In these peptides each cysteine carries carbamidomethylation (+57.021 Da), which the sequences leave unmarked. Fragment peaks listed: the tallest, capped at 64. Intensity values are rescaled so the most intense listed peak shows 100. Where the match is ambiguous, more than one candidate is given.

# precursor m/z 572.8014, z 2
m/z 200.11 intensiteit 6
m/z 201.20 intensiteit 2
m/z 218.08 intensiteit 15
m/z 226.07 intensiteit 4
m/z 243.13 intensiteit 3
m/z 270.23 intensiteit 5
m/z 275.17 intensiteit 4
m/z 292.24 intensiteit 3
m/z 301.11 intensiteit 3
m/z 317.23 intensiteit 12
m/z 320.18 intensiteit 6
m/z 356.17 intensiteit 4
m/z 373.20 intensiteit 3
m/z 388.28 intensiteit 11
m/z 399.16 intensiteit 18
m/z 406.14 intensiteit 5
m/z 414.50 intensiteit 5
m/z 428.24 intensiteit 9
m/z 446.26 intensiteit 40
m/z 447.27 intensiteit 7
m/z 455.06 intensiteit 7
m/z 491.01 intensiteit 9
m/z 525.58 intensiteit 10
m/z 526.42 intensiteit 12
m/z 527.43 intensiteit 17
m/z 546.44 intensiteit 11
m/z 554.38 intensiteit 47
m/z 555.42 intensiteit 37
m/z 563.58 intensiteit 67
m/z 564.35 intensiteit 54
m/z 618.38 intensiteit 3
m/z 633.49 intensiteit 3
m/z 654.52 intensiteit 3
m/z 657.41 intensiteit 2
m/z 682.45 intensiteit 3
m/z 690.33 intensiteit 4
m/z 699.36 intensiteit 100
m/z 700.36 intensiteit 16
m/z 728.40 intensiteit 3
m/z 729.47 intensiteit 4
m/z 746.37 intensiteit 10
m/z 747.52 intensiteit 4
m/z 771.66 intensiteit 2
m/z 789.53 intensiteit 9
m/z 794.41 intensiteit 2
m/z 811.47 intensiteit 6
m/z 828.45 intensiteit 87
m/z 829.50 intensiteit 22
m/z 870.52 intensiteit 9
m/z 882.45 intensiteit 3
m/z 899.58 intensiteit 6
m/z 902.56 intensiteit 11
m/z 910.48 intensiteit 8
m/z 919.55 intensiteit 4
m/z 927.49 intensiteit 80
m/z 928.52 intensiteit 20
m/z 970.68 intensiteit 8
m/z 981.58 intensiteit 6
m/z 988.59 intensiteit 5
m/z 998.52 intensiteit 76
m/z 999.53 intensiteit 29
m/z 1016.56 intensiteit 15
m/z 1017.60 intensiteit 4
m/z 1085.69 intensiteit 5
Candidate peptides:
#1 RIEQGDEVAK (99%)
Modifications: none | Explained intensity: 67% | Bonds covered: 8 of 9 | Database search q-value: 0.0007 | Species: Staphylococcus aureus | Precursor neutral mass: 1143.588 Da
Assigned peaks: 200.11 y2-H2O; 218.08 y2; 270.23 b2; 317.23 y3; 399.16 b3; 428.24 y4-H2O; 446.26 y4; 447.27 y4 isotope; 527.43 b4; 563.58 precursor-H2O 2+; 618.38 y6; 682.45 b6-NH3; 699.36 b6; 700.36 b6 isotope; 728.40 y7-H2O; 746.37 y7; 747.52 y7 isotope; 811.47 b7-NH3; 828.45 b7; 829.50 b7 isotope; 910.48 b8-NH3; 927.49 b8; 928.52 b8 isotope; 981.58 b9-NH3; 988.59 y9; 998.52 b9; 999.53 b9 isotope

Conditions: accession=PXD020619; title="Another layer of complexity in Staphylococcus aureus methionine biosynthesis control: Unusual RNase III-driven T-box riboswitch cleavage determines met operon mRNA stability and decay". Sampled organism(s): Staphylococcus aureus subsp. aureus str. Newman. Sample conditions: strain: Newman; material: cells; medium: chemically defined medium without methionine; treatment: methionine addition after methionine deprivation; dose: 10 mM methionine. The sample was digested using trypsin. Fragment masses are of low resolution, good to about 0.5 m/z.